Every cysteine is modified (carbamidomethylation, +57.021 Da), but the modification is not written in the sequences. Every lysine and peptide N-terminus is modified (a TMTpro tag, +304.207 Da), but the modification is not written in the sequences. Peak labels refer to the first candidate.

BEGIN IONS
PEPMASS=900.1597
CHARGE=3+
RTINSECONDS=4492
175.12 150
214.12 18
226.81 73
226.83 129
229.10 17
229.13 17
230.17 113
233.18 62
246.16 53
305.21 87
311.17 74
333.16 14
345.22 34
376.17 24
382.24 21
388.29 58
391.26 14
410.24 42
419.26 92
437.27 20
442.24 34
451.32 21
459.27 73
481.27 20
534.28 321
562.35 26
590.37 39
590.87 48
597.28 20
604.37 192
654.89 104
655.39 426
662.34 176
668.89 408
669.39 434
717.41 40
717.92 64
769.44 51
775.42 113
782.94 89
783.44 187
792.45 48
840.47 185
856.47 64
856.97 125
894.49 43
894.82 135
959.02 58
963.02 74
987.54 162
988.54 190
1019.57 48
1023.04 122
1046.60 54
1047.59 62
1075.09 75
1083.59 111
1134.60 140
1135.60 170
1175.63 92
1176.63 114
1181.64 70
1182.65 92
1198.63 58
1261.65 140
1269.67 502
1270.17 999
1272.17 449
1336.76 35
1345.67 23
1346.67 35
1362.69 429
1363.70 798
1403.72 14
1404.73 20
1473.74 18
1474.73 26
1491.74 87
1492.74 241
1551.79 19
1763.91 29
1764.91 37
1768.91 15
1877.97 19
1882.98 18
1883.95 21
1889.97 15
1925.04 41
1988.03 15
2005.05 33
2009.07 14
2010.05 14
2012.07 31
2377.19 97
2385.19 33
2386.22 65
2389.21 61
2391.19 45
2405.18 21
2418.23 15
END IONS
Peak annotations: b6++ isotope at 669.39; y12 at 1362.69; y6 at 655.39; b6++ at 668.89; b2 at 534.28; b5++ at 604.37; y9 isotope at 988.54; y7 at 783.44; y8 at 840.47; b3 at 662.34; y10 isotope at 1135.60; y9 at 987.54; y1 at 175.12; y10 at 1134.60; b9++ isotope at 856.97; b4 at 775.42; b1 at 419.26; b8++ at 782.94; whole tag at 305.21; y13 at 1491.74; PVN internal at 311.17; y4 at 459.27; b7++ isotope at 717.92; b9++ at 856.47; y2 at 246.16; precursor-NH3+++ at 894.49; PVNV internal at 410.24; b7++ at 717.41; y12-NH3 isotope at 1346.67; b6 at 1336.76; y3 at 345.22; y4-NH3 at 442.24; y13-H2O isotope at 1474.73; PMF internal at 376.17; y12-NH3 at 1345.67; PVNVA internal at 481.27; y13-H2O at 1473.74; y2-NH3 at 229.13; FGQ internal at 333.16; a1 at 391.26
Possible sequences: {"NDQLKEPMFFGQPVNVAR": "99%"}
Theoretical neutral mass: 2697.4558 Da; Mass error: +0.5 ppm; Intensity explained: 46%; Backbone bonds with an ion: 16 of 17; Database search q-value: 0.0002; Precursor neutral mass: 2697.457 Da; Stretches of unproven order: P13-V14

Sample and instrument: Proteolytic enzyme: trypsin. Mass spectrometer used: Orbitrap Fusion Lumos.